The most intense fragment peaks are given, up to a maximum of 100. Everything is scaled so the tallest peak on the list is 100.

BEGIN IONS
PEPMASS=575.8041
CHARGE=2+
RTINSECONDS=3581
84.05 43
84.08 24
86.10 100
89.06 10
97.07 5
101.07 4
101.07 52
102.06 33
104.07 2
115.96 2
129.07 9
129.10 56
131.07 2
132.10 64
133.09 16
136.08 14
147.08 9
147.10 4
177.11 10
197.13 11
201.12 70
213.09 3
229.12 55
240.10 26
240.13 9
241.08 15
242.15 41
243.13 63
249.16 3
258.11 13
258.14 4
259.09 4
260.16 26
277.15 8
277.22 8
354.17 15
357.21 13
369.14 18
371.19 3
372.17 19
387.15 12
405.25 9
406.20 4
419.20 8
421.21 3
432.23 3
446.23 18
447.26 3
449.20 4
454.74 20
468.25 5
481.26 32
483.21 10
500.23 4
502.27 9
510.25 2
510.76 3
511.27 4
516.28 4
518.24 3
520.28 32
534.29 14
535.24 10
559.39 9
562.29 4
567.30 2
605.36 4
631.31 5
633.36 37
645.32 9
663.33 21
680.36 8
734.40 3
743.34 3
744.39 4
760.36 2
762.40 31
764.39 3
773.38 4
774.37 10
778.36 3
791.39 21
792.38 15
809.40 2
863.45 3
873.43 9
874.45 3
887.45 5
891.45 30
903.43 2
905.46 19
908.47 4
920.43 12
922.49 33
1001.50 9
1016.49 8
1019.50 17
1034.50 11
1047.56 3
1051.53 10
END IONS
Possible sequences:
1. VEKYIEEQL: 0.99
Modified residues: none; Calculated mass: 1149.5918 Da; Mass error: +1.6 ppm; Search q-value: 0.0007; Protein match: ADP-ribosylation factor-like protein 2-binding protein (ARL2BP, Q9Y2Y0); Residues: 73-81; Species: Homo sapiens; Neutral mass: 1149.594 Da; Order not fixed by the main ion series: none
Marked peaks:
m/z 86.10: immonium L/I
m/z 201.12: a2
m/z 132.10: y1
m/z 243.13: y2-NH3
m/z 229.12: b2
m/z 101.07: immonium Q
m/z 84.05: immonium E-H2O
m/z 242.15: y2-H2O
m/z 633.36: b5
m/z 922.49: y7
m/z 102.06: immonium E
m/z 520.28: b4
m/z 762.40: b6
m/z 891.45: b7
m/z 240.10: int. EQ-H2O
m/z 260.16: y2
m/z 84.08: immonium K-NH3
m/z 905.46: y7-NH3
m/z 372.17: y3-NH3
m/z 446.23: b7++
m/z 369.14: int. EEQ-H2O
m/z 1019.50: b8
m/z 241.08: int. EE-H2O
m/z 136.08: immonium Y
m/z 534.29: int. EKYI
m/z 357.21: b3
m/z 258.11: int. EQ
m/z 387.15: int. EEQ
m/z 1034.50: y8-NH3
m/z 1051.53: y8
m/z 535.24: int. YIEE
m/z 502.27: b4-H2O
m/z 240.13: int. EK-H2O
m/z 1001.50: b8-H2O
m/z 873.43: b7-H2O
m/z 405.25: int. KYI
m/z 277.15: int. YI
m/z 605.36: a5
m/z 259.09: int. EE
m/z 258.14: int. EK
m/z 406.20: int. YIE
m/z 744.39: b6-H2O
m/z 500.23: y4-H2O
m/z 421.21: int. EKY
m/z 734.40: a6
m/z 863.45: a7
m/z 249.16: int. YI-CO
m/z 371.19: y3-H2O
m/z 518.24: y4
m/z 510.25: b8++

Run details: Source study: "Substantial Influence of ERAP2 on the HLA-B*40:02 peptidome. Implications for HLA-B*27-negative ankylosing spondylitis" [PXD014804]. Organism: Homo sapiens. Sample conditions: strain: HMy2.C1R transfected with HLA-B*40:02; material: B lymphoblastoid cells; extract: HLA class I-bound peptides (W6/32 immunoaffinity, acid elution). The spectra come from peptides that were not subjected to protease digestion. Run on Q Exactive, fragmented with HCD.